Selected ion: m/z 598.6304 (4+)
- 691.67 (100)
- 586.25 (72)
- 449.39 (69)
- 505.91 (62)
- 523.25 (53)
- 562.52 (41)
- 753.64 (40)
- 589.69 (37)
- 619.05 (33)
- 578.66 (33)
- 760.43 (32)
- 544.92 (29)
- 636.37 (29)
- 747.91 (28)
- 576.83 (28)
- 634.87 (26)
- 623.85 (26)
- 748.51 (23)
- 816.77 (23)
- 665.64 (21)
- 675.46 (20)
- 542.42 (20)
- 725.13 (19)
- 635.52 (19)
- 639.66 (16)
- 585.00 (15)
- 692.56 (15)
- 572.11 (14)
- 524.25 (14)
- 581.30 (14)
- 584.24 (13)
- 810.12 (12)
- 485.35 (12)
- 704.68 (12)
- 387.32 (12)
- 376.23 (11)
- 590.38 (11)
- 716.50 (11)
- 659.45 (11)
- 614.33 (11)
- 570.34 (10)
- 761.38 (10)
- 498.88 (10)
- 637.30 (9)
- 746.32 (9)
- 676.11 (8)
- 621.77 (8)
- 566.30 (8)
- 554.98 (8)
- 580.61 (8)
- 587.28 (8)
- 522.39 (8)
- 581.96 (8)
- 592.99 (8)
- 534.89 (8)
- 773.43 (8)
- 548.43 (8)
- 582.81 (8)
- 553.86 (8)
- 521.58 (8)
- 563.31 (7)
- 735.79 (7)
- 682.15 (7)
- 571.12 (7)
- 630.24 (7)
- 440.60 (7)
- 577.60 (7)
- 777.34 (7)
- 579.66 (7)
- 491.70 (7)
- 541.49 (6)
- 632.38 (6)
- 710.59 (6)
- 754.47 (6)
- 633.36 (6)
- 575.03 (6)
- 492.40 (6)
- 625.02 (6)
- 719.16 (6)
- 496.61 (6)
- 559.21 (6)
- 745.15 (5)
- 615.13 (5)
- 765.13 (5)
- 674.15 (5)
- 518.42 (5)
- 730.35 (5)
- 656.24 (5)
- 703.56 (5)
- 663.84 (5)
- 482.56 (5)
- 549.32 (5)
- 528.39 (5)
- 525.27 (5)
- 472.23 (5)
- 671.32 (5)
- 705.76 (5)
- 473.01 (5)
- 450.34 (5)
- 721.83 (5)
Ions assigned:
376.23  y1
523.25  y2
636.37  y3
773.43  y4
578.66  y8 2+
634.87  y9 2+
691.67  y10 2+
747.91  y11 2+
816.77  y12 2+
485.35  b3
632.38  b4
760.43  b5
449.39  b6 2+
505.91  b7 2+
562.52  b8 2+
619.05  b9 2+
675.46  b10 2+
725.13  b11 2+
753.64  b12 2+
810.12  b13 2+
586.25  b14 3+
614.33  b4-H2O
524.25  y2 isotope
615.13  b4-H2O isotope
637.30  y3 isotope
761.38  b5 isotope
Possible peptides:
1. [TMT6plex]-AIAFQHLLLLVGLHLFK[TMT6plex]: 99%
Modified residues: a TMT 6/10/11-plex tag on the N-terminus and a TMT 6/10/11-plex tag on K17
Calculated monoisotopic mass: 2390.4972 Da
Share of listed intensity explained: 52%
Backbone bonds with an ion: 14 of 16
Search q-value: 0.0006
Protein's organism: Rattus norvegicus
Observed mass: 2390.492 Da
Stretches of unproven order: A1-A3

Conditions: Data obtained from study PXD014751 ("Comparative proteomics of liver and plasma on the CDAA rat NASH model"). The biological source of the sample is Rattus norvegicus. Liver homogenised, or plasma depleted of six abundant proteins; SDS denaturation, TCEP/iodoacetamide, acetone precipitation, trypsin/LysC digest, TMT labelling, high-pH reversed-phase fractionation into 8 fractions; nanoLC C18 75 cm, Orbitrap Fusion Lumos SPS-MS3. Experimental condition: strain: Han Wistar (RjHan:WI); time: 12 weeks on diet; diet: CDAA and CSAA animals mixed in one TMT plex. The sample was digested using trypsin. The instrument was Orbitrap Fusion Lumos, and the fragmentation method was CID. Low-resolution MS/MS; allow 0.5 m/z on fragment masses.